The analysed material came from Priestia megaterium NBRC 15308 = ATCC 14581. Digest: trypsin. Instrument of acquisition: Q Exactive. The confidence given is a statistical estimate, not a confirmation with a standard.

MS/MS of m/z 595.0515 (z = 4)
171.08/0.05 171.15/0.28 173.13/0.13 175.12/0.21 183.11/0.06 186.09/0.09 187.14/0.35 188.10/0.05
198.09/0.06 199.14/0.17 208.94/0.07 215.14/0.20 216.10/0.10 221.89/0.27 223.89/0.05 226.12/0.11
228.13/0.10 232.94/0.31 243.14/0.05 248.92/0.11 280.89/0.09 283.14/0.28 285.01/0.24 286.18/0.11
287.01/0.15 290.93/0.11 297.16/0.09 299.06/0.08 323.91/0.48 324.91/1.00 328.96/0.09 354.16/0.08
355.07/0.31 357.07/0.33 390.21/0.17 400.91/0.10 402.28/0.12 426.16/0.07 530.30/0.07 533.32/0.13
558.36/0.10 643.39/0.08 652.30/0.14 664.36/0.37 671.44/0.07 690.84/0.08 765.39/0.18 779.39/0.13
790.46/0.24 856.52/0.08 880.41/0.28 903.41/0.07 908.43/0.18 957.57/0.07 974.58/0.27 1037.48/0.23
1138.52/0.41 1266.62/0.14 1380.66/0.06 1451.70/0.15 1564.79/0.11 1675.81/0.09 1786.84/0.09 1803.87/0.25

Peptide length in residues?
A total of 21 residues.

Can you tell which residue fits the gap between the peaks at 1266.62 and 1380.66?
The residue mass of asparagine (N) is 114.04, which matches the gap of 114.04.

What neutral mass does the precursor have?
(m/z − 1.00728) × 4 = 2376.177 Da.

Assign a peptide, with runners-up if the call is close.
#1 AGINTVQELANKTEEDMMKVR, 99%

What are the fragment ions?
1138.52 y9 | 664.36 y5 | 1803.87 y15-H2O | 1037.48 y8 | 175.12 y1 | 908.43 y7 | 1451.70 y12 | 1266.62 y10 | 779.39 y6 | 533.32 y4 | 402.28 y3 | 1564.79 y13 | 1675.81 y14-H2O | 690.84 y11(2+) | 1380.66 y11
Another precursor seems to contribute: VVVVENNATGQLANILK (3+), giving 199.14 b2 | 558.36 y5 | 671.44 y6 | 856.52 y8 | 957.57 y9